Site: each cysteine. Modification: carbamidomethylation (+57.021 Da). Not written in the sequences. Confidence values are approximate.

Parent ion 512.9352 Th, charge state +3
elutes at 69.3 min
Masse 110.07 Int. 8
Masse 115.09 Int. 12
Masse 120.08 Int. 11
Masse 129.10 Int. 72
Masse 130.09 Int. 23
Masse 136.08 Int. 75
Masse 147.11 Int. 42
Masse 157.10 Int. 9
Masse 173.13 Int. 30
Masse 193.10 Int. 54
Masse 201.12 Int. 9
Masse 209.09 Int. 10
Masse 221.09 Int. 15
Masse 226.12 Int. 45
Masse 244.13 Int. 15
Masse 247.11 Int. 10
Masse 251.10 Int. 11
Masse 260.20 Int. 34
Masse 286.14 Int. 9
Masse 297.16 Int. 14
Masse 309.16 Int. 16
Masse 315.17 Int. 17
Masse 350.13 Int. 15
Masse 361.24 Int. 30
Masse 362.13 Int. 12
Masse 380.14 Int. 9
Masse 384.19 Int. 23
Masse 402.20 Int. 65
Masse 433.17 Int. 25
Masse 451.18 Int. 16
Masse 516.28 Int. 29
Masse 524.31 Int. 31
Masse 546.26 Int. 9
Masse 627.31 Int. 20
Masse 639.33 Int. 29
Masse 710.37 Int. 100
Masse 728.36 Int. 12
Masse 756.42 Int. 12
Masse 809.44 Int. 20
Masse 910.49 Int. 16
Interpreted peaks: y1 +K at 147.11, y2 +L at 260.20, y3 +T at 361.24, y4 +Y at 524.31, y5 +D at 639.33, y6 +A at 710.37, y7 +V at 809.44, y8 +T at 910.49, b2 +DK at 244.13, b3 +A at 315.17, b4 +S at 402.20, b6 +PQ at 627.31, b7 +T at 728.36, y1-H2O at 129.10, y1-NH3 at 130.09, b2-H2O at 226.12, b3-H2O at 297.16, b4-H2O at 384.19, internal-TV-CO at 173.13, internal-TV at 201.12, internal-VAD at 286.14, internal-ADY at 350.13, internal-DYT-H2O at 362.13, internal-DYT at 380.14, internal-ADYT at 451.18, Y immonium at 136.08
Putative peptide: DKASPQTVADYTLK
Confidence: 99%
Alternative assignments: none
Chemical formula: C67H109N17O24 | Error: +0.4 ppm | Explained intensity: 77% | Backbone bonds with an ion: 11 of 13 | Precursor neutral mass: 1535.784 Da | Stretches of unproven order: D1-K2, P5-Q6

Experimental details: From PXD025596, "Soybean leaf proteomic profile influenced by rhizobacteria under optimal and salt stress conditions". Organism: Glycine max. The sample: material: leaf; setting: growth chamber, vermiculite; time: 28 days after planting. The proteins underwent trypsin digestion. The mass spectrometer was Q Exactive HF.